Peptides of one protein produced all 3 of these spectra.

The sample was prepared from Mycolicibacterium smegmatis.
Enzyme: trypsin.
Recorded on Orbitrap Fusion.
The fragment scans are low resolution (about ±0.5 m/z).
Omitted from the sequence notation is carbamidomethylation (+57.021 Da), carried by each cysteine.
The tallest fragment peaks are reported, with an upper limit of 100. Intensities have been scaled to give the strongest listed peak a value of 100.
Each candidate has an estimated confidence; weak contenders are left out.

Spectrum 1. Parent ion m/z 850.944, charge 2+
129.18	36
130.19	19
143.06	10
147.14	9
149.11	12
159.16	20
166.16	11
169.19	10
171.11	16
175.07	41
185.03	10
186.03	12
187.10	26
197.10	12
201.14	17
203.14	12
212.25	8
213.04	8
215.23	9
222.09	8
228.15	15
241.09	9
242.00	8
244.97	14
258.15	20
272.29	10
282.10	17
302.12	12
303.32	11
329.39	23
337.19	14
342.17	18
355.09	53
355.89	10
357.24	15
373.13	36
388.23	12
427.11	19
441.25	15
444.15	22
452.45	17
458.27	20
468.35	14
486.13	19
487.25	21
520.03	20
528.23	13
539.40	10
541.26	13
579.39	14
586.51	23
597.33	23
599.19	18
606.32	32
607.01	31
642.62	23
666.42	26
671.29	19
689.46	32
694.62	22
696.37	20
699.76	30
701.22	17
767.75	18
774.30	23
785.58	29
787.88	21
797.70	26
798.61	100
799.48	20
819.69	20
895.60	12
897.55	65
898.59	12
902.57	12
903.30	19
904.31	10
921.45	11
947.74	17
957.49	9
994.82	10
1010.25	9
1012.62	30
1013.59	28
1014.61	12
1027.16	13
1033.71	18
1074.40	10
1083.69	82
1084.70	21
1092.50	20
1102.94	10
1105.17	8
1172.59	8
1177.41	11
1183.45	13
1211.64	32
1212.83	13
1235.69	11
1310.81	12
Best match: DSTSVKADVPDVVAAAR (very high, 99%)
Fragment assignments: 175.07 [y1 or a2], 185.03 [b2-H2O], 203.14 [b2], 228.15 [y2-H2O], 373.13 [b4-H2O], 388.23 [y4], 487.25 [y5], 586.51 [y6], 606.32 [y12++], 671.29 [b7-H2O], 689.46 [b7], 798.61 [y8], 799.48 [y8 isotope], 897.55 [y9], 898.59 [y9 isotope], 1012.62 [y10], 1083.69 [y11], 1084.70 [y11 isotope], 1211.64 [y12], 1212.83 [y12 isotope], 1310.81 [y13]

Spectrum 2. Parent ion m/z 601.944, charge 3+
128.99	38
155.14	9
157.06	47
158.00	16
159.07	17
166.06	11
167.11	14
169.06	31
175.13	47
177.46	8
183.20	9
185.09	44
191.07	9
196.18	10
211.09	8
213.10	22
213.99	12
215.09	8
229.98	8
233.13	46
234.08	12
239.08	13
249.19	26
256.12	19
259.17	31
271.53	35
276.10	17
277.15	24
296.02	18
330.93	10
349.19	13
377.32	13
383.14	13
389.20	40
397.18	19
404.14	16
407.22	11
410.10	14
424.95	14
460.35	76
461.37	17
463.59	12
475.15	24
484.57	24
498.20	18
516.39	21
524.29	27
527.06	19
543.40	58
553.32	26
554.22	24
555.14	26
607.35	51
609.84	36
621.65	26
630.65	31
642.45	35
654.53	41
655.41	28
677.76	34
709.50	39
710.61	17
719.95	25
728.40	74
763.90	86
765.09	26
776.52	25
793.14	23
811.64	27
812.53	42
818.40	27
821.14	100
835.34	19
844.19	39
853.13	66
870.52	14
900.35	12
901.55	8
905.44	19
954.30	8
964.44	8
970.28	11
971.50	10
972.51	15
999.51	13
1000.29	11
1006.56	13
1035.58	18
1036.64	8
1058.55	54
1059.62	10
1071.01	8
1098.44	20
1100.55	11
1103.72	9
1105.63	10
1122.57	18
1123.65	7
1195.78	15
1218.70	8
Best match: VGDDGTHSAEEVM[Oxidation]ALTR (very high, 99%)
Fragment assignments: 128.99 [a2], 157.06 [b2], 175.13 [y1], 276.10 [y2], 389.20 [y3], 460.35 [y4], 461.37 [y4 isotope], 607.35 [y5], 630.65 [y11++], 709.50 [y13++], 818.40 [y7-NH3], 835.34 [y7], 853.13 [y16++], 964.44 [y8], 1035.58 [y9], 1036.64 [y9 isotope], 1098.44 [b11], 1122.57 [y10], 1123.65 [y10 isotope]

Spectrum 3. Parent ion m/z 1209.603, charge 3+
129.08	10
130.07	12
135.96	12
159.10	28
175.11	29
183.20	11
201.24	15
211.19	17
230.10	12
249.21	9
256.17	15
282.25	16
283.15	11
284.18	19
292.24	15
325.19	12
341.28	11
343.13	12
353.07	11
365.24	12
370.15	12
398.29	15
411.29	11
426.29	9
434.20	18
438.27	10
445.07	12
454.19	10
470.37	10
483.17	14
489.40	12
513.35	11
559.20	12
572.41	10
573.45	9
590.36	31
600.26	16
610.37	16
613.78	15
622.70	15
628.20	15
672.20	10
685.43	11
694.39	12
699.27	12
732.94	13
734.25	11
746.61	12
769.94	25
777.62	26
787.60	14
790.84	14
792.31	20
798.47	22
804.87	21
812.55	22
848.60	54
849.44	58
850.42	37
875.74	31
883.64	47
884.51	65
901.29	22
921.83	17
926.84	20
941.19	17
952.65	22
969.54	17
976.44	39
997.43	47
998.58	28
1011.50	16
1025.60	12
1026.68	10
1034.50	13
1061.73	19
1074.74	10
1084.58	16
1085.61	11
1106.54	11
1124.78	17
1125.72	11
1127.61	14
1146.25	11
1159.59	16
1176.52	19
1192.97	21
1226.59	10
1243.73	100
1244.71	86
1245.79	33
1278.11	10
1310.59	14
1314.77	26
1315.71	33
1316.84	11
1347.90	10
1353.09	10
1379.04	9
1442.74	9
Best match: NPWNTERVPGGSGGGSAAALAAYQAPLAIGSDTGGSIR (very high, 98%)
Fragment assignments: 159.10 [W immonium], 175.11 [y1], 398.29 [b3], 489.40 [y5], 590.36 [y6], 777.62 [b16++], 792.31 [y8], 848.60 [b18++], 849.44 [y9], 850.42 [y9 isotope], 969.54 [a8], 976.44 [b21++], 997.43 [b8], 998.58 [b8 isotope], 1011.50 [b22++], 1243.73 [y13], 1244.71 [y13 isotope], 1314.77 [y14], 1315.71 [y30++], 1442.74 [y15]

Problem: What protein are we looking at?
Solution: Glutamyl-tRNA(Gln) amidotransferase subunit A (gatA, I7FB57).

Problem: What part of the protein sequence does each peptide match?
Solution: NPWNTERVPGGSGGGSAAALAAYQAPLAIGSDTGGSIR (146-183), DSTSVKADVPDVVAAAR (240-256), VGDDGTHSAEEVMALTR (340-356).

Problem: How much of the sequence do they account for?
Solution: 15% (72 of 494 residues).